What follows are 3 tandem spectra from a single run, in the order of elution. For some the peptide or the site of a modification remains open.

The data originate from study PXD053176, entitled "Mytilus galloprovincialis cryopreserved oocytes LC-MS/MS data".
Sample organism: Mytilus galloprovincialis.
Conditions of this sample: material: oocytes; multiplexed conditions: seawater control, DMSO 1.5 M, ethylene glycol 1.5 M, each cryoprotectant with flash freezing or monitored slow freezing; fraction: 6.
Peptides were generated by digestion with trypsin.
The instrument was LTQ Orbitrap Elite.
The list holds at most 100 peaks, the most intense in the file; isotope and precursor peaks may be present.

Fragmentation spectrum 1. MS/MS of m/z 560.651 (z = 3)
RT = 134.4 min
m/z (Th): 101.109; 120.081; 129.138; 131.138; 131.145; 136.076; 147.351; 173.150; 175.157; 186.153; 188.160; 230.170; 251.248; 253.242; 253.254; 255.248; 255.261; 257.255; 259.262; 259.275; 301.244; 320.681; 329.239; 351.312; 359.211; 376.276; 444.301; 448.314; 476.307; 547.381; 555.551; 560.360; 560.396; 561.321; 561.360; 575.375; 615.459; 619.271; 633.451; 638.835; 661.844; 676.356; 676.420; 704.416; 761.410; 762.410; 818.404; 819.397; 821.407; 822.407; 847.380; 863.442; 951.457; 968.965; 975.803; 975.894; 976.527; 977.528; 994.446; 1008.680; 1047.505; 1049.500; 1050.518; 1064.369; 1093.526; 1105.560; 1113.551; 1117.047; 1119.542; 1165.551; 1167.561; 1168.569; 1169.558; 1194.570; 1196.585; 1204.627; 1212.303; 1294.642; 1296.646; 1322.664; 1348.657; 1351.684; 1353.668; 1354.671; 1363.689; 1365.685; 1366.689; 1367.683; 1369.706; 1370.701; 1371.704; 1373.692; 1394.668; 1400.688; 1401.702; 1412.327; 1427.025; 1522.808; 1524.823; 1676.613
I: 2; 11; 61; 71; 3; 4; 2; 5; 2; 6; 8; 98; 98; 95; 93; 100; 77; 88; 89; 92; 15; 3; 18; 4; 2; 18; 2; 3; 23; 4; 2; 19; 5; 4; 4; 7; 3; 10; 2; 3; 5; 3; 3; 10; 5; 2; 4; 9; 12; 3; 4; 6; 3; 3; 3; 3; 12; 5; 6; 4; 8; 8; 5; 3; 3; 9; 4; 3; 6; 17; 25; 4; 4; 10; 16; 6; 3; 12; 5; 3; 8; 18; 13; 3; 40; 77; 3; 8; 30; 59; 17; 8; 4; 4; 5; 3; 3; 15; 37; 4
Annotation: none made
Best candidate: unassigned

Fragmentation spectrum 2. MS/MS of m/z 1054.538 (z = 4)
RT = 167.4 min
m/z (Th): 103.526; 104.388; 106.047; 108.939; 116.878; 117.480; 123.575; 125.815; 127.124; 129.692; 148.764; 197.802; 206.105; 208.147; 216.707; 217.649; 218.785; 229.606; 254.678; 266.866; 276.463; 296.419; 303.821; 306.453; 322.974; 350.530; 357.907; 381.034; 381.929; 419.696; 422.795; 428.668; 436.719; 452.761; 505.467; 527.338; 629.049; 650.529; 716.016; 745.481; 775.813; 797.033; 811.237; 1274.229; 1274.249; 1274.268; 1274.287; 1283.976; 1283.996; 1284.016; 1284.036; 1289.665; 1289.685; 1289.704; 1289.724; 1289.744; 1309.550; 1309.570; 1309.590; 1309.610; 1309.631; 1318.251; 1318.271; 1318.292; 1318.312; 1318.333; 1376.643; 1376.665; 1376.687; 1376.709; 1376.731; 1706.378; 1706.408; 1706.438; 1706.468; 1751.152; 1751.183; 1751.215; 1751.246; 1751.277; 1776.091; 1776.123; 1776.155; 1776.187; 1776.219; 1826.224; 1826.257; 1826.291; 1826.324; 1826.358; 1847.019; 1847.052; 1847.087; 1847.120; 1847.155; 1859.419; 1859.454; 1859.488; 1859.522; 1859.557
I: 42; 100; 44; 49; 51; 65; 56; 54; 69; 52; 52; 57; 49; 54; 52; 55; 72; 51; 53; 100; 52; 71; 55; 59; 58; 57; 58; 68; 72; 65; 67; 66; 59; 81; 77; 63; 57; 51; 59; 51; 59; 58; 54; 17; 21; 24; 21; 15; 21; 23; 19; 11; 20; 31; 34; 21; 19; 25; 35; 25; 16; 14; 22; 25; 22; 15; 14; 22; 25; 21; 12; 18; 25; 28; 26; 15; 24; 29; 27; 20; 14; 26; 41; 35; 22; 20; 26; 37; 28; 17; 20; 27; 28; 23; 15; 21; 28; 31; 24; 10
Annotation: none made
Best candidate: none found

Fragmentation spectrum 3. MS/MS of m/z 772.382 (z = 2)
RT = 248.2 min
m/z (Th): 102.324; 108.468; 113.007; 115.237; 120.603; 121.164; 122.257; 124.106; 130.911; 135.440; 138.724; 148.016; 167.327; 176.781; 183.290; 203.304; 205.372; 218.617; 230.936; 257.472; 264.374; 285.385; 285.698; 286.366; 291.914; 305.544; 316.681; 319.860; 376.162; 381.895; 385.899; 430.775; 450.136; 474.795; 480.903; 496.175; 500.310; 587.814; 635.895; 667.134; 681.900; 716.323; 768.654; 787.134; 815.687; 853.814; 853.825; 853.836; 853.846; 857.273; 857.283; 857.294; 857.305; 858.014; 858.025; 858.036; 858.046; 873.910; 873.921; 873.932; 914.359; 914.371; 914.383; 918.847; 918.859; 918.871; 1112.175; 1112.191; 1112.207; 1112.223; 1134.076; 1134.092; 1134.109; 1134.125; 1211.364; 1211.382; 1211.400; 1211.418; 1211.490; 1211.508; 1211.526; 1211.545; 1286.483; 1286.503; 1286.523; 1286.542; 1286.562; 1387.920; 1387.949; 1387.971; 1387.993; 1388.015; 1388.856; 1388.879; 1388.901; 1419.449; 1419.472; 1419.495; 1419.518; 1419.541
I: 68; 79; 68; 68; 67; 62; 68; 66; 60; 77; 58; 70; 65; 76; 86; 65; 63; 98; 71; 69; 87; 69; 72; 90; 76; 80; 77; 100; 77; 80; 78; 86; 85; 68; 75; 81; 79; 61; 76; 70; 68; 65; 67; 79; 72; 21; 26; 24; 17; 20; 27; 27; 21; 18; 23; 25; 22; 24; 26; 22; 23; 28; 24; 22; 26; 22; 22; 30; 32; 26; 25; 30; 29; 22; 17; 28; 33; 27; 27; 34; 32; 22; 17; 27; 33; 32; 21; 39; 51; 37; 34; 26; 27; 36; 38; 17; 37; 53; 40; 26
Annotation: none made
Best candidate: no reliable match